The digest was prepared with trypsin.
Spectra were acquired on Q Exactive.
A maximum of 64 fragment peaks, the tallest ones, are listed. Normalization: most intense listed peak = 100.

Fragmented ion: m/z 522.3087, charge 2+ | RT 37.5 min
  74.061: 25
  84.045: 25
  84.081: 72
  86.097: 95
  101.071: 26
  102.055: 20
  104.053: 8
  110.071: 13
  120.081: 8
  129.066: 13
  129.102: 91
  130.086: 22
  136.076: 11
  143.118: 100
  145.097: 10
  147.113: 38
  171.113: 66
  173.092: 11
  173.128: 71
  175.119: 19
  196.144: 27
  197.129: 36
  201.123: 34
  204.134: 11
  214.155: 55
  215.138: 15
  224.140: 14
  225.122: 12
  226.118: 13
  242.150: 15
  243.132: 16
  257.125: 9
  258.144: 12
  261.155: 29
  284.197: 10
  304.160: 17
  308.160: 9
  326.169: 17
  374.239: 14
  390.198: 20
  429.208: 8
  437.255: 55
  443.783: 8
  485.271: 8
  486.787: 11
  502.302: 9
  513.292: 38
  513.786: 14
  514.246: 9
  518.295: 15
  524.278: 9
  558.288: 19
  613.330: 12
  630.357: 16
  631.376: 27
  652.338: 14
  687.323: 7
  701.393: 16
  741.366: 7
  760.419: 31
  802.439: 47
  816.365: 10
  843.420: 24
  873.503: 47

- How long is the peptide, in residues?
  It has 9 residues.

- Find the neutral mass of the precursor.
  (m/z − 1.00728) × 2 = 1042.603 Da.

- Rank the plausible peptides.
  AVLEIKNEK (very high, 99%)

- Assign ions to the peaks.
  a2 at 143.12, Imm-L/I at 86.10, y1-H2O at 129.10, Imm-K-NH3 at 84.08, b2 at 171.11, y7++ at 437.26, y7 at 873.50, y1 at 147.11, y6 at 760.42, y5 at 631.38, Imm-E-H2O at 84.05, y1-NH3 at 130.09, Imm-E at 102.06, y3 at 390.20, y4 at 518.30, y2-H2O at 258.14, y8++ at 486.79, b3 at 284.20, EIKN internal at 485.27
Likely co-fragmented peptide: QITAQQINK/2 at m/z 522.30, with b2 at 242.15, y2 at 261.16, y3 at 374.24, y4 at 502.30, y5 at 630.36, y6 at 701.39, y7 at 802.44